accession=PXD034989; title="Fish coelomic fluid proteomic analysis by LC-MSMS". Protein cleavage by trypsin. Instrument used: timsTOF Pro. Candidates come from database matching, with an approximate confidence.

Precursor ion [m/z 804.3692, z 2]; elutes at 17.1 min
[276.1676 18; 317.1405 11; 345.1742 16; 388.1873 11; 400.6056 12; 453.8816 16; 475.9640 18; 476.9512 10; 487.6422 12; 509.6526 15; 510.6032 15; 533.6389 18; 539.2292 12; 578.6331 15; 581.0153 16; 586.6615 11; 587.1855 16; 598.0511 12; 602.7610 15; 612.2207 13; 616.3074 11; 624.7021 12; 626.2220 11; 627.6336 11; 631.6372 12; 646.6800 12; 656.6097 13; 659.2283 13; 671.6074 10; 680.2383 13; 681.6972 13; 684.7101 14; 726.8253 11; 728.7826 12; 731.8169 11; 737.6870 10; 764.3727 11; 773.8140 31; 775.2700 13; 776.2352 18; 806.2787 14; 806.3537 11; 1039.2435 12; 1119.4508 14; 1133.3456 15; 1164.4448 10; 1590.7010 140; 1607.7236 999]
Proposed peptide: RC[+57.0215]PVHMMYQETR (0.60)
Labelled peaks: {"276.1676": "y2", "317.1405": "b2", "388.1873": "y3-NH3", "539.2292": "y8-H2O++", "1607.7236": "precursor"}